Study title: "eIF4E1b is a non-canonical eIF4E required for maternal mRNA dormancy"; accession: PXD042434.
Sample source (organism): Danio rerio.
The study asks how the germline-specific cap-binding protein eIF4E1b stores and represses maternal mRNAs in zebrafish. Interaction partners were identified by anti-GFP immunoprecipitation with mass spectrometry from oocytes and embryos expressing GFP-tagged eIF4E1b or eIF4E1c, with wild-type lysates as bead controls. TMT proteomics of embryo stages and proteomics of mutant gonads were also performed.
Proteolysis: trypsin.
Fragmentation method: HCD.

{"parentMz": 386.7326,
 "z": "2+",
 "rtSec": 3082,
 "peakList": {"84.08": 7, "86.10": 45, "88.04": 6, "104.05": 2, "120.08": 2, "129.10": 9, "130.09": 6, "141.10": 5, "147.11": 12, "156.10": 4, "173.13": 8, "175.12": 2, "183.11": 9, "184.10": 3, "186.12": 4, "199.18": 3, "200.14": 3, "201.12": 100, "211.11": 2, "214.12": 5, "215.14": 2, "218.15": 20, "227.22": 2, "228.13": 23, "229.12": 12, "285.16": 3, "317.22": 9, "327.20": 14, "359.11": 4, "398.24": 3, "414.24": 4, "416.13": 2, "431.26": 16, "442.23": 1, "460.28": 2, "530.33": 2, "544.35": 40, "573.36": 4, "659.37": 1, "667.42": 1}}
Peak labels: a2 (201.12), imm(L/I) (86.10), y5 (544.35), int(LN) (228.13), y2 (218.15), y4 (431.26), int(LNV) (327.20), y1 (147.11), b2 (229.12), y1-H2O (129.10), y3 (317.22), imm(K-NH3) (84.08), a1 (88.04), y1-NH3 (130.09), int(NV) (214.12), int(NV-CO) (186.12), y4-NH3 (414.24), int(LNVA) (398.24), y2-H2O (200.14), int(NVA) (285.16), b2-H2O (211.11)
Match: DLLNVAK (confidence 99%)
Mods: none
Bond coverage: 5 of 6
Protein: rRNA 2'-O-methyltransferase fibrillarin (fbl, Q7ZTZ4)
Position in protein: 195-201
Precursor neutral mass: 771.451 Da
Order not fixed by the main ion series: D1-L2